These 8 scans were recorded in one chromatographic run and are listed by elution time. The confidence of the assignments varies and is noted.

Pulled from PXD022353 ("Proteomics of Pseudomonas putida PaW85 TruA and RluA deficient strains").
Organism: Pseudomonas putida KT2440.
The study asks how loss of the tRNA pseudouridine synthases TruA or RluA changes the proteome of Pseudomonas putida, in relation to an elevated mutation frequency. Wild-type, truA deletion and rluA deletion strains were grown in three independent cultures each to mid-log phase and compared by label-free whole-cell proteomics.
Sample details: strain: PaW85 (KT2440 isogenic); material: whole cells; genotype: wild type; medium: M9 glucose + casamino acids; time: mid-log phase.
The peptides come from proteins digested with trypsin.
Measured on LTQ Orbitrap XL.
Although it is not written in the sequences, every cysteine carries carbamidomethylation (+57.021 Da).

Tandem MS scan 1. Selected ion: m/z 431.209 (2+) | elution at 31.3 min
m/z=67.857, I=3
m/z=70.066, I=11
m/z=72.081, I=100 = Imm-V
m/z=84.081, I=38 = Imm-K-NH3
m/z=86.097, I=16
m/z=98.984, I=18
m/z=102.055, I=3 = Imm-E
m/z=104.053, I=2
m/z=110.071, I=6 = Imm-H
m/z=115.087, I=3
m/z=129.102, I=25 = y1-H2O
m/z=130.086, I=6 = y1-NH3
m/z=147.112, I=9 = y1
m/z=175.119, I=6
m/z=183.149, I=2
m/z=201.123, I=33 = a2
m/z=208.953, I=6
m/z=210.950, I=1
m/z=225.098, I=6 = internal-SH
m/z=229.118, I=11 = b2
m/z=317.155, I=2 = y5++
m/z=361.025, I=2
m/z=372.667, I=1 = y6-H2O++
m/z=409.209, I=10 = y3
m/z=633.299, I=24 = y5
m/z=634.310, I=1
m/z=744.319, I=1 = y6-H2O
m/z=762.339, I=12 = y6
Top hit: VESHFDK, probability 75%

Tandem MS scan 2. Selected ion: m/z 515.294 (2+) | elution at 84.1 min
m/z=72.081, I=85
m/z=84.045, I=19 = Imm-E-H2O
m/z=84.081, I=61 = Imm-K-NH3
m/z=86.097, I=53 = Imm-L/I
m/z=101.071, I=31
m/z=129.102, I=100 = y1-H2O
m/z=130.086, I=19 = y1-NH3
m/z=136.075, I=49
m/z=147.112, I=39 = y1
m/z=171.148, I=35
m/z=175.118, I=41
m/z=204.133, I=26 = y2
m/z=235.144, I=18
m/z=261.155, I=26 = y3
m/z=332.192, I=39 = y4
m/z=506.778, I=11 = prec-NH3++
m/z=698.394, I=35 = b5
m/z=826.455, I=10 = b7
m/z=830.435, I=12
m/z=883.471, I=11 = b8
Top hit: RIWLEAGGK, probability 90%
Intensity explained: 62%
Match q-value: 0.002

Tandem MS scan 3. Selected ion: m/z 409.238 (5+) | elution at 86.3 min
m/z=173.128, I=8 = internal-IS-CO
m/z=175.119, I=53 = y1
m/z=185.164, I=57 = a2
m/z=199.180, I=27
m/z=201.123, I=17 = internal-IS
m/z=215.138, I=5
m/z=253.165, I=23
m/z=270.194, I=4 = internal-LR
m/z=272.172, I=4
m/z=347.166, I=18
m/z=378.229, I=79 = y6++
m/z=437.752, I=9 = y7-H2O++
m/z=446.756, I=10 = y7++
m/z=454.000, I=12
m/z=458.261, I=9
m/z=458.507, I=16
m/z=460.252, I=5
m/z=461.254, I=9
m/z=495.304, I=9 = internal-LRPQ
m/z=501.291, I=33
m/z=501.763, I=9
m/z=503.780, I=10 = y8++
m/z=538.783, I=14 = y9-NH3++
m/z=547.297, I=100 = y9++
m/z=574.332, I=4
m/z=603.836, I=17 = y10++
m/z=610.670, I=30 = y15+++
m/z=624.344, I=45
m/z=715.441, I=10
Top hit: LVLRPQEISNHPEVVRR, probability 90%
Intensity explained: 64%
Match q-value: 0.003

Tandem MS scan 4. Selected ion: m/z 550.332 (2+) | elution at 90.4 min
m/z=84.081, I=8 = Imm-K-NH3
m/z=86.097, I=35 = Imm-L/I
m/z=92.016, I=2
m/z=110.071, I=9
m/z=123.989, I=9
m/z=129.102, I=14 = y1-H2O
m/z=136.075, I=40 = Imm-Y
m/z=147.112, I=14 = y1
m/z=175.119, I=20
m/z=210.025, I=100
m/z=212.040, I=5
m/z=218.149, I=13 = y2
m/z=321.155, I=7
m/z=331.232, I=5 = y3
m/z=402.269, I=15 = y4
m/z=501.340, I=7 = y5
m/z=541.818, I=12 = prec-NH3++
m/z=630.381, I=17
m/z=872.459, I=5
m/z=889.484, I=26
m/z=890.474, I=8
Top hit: IPQPYVALAK, probability 90%
Intensity explained: 44%
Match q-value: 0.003

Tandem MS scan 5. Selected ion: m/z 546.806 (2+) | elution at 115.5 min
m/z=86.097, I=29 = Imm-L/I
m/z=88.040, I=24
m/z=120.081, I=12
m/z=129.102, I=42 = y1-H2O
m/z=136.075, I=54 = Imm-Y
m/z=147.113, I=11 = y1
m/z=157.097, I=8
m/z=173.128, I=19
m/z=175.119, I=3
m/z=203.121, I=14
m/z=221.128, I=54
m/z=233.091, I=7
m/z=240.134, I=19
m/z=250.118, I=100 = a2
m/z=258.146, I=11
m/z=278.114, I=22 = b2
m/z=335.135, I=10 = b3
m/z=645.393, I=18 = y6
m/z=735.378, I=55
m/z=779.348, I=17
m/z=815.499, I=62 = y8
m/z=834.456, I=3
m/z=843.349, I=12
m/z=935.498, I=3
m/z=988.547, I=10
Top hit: NYGLANTLVK, probability 80%

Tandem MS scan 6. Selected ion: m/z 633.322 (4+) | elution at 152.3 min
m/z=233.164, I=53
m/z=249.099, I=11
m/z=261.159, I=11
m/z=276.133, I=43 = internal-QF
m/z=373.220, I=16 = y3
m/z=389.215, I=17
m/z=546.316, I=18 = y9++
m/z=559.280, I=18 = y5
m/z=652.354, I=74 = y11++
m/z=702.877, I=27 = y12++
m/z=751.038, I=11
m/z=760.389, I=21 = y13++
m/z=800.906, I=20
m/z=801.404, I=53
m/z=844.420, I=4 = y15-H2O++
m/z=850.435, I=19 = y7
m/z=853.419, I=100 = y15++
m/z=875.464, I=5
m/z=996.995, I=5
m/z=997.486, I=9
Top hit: IYQFSSVGEDTPDLKYKGEPTR, probability 90%
Intensity explained: 64%
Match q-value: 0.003

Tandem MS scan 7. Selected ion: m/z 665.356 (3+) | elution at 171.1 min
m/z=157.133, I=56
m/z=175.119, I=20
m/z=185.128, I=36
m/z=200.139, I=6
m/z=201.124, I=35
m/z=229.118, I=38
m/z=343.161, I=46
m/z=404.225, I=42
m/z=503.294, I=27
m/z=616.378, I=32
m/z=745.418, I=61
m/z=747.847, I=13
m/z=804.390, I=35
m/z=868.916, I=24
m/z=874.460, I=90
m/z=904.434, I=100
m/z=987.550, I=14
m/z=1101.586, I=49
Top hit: unidentified

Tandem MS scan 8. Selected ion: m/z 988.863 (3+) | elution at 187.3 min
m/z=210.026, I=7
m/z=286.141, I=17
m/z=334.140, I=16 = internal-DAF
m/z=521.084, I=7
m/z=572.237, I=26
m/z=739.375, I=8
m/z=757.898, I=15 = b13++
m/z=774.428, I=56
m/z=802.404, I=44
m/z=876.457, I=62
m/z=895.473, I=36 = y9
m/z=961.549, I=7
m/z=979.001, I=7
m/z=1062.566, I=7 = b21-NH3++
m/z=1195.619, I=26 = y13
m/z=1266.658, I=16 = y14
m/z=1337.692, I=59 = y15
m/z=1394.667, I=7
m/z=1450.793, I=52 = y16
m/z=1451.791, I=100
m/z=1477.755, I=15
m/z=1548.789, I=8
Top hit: IGLYDAFLIKENHIAASGGVAEAVAAAHR, probability 60%